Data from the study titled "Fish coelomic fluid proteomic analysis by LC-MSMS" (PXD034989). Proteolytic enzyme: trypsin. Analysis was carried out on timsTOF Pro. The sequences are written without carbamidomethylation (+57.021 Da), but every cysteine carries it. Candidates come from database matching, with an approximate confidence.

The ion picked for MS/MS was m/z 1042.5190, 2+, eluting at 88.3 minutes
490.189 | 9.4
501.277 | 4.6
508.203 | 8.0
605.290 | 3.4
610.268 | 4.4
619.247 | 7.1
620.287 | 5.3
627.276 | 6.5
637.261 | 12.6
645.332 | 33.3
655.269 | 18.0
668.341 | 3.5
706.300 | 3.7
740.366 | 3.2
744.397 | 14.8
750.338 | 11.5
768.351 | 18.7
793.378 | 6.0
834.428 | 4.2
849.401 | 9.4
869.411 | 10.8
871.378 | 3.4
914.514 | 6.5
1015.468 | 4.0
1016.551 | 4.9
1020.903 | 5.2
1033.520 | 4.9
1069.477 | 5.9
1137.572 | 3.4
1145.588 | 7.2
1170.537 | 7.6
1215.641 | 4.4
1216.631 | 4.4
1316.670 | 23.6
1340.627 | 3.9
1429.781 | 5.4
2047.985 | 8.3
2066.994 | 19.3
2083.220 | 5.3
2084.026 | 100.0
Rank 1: EYNTFITAETGLVGSSPAAR
Match confidence: 90%
Elemental formula: C91H142N24O32; Calculated monoisotopic mass: 2083.0222 Da; Explained intensity: 73%; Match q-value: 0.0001; From protein: Vitellogenin (LOC115192166, A0A674F724); Position in protein: 1271-1290; Order not shown by the fragments: E1-T4, A8-E9, G11-L12, G14-S15, S16-R20
Explained peaks:
490.189 | 9.4 "b4-H2O+"
501.277 | 4.6 "y5+"
508.203 | 8.0 "b4+"
605.290 | 3.4 "unassigned"
610.268 | 4.4 "unassigned"
619.247 | 7.1 "unassigned"
620.287 | 5.3 "unassigned"
627.276 | 6.5 "a5+"
637.261 | 12.6 "b5-H2O+"
645.332 | 33.3 "y7+"
655.269 | 18.0 "b5+"
668.341 | 3.5 "unassigned"
706.300 | 3.7 "unassigned"
740.366 | 3.2 "unassigned"
744.397 | 14.8 "y8+"
750.338 | 11.5 "b6-H2O+"
768.351 | 18.7 "b6+"
793.378 | 6.0 "unassigned"
834.428 | 4.2 "unassigned"
849.401 | 9.4 "unassigned"
869.411 | 10.8 "b7+"
871.378 | 3.4 "unassigned"
914.514 | 6.5 "y10+"
1015.468 | 4.0 "unassigned"
1016.551 | 4.9 "unassigned"
1020.903 | 5.2 "unassigned"
1033.520 | 4.9 "p-H2O++"
1069.477 | 5.9 "b9+"
1137.572 | 3.4 "unassigned"
1145.588 | 7.2 "unassigned"
1170.537 | 7.6 "b10+"
1215.641 | 4.4 "y13+"
1216.631 | 4.4 "unassigned"
1316.670 | 23.6 "y14+"
1340.627 | 3.9 "b12+"
1429.781 | 5.4 "y15+"
2047.985 | 8.3 "unassigned"
2066.994 | 19.3 "unassigned"
2083.220 | 5.3 "unassigned"
2084.026 | 100.0 "p+"